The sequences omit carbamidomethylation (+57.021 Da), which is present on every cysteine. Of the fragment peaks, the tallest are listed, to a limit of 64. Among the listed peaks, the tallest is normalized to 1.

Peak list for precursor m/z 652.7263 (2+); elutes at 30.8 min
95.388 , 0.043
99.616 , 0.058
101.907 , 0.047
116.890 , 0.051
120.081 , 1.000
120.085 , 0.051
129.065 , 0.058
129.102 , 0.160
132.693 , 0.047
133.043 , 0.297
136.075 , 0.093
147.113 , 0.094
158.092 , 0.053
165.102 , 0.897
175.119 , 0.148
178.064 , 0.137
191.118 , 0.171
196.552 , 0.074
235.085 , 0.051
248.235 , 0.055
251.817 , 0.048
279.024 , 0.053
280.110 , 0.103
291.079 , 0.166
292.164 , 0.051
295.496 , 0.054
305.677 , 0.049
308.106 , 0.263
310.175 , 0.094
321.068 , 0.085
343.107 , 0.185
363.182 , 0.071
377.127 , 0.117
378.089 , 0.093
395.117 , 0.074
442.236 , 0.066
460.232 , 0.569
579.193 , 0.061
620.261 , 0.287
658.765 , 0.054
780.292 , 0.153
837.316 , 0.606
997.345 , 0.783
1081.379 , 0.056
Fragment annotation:
- 175.119: y1
- 363.182: y3
- 460.232: y4
- 620.261: y5
- 780.292: y6
- 837.316: y7
- 997.345: y8
- 579.193: y9++
- 308.106: b2
- 158.092: y1-NH3
- 280.110: a2
- 321.068: internal-CC
- 378.089: internal-CCG
- 120.081: imm F
- 133.043: imm C(cam)
Potential peptides: {"FCCGCCPGMR": "99%"}
Modified residues: only the fixed ones
Theoretical neutral mass: 1303.4389 Da
Mass error: -0.6 ppm
Explained intensity: 59%
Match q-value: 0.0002
Source protein: Hepcidin (hamp, B2RFG6)
Position in protein: 71-80
Order taken from the database: G8-M9

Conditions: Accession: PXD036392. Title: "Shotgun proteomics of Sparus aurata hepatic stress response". Species: Sparus aurata. Experimental condition: material: liver; trial: net handling; time: 45 days. Digestion was done with trypsin. Tandem mass spectra were obtained on Q Exactive.